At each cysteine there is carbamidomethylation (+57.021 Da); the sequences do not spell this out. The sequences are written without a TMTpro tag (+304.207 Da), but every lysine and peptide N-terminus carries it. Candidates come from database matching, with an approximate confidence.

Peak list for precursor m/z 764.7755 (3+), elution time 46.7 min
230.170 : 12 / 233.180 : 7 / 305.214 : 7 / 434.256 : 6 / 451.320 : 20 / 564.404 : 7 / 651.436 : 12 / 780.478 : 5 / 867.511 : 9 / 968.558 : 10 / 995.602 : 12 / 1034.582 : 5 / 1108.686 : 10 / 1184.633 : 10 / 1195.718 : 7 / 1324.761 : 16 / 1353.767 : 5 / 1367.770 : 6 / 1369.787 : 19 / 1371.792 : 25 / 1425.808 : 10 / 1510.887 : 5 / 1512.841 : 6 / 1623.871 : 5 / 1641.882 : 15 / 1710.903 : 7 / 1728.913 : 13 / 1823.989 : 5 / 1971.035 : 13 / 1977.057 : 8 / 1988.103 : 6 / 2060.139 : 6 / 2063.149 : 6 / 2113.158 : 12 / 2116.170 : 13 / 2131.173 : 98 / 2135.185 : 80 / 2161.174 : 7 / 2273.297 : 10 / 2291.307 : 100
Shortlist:
1) EKEISETSESLK - 99%
Monoisotopic mass: 2291.3042 Da
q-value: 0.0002
Protein match: Sesquipedalian (Plekha3, A0A8I5ZL55)
Position in protein: 113-124
Protein's organism: Rattus norvegicus
Observed mass: 2291.305 Da
Order taken from the database: K2-E3
Fragment assignments:
* 451.32 = y1
* 564.40 = y2
* 651.44 = y3
* 780.48 = y4
* 867.51 = y5
* 968.56 = y6
* 1184.63 = y8
* 434.26 = b1
* 995.60 = b3
* 1108.69 = b4
* 1195.72 = b5
* 1324.76 = b6
* 1425.81 = b7
* 1512.84 = b8
* 1641.88 = b9
* 1728.91 = b10
* 1623.87 = b9-H2O
* 1710.90 = b10-H2O
* 1823.99 = b11-H2O
* 305.21 = tag ion

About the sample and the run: Origin (species): Rattus norvegicus. Recorded for this sample: material: hippocampus; time: aged (70 weeks old at start); tmt mix: ethanol gavage and water gavage rats; fraction: 21. The digesting enzyme was trypsin. Spectra from Q Exactive HF.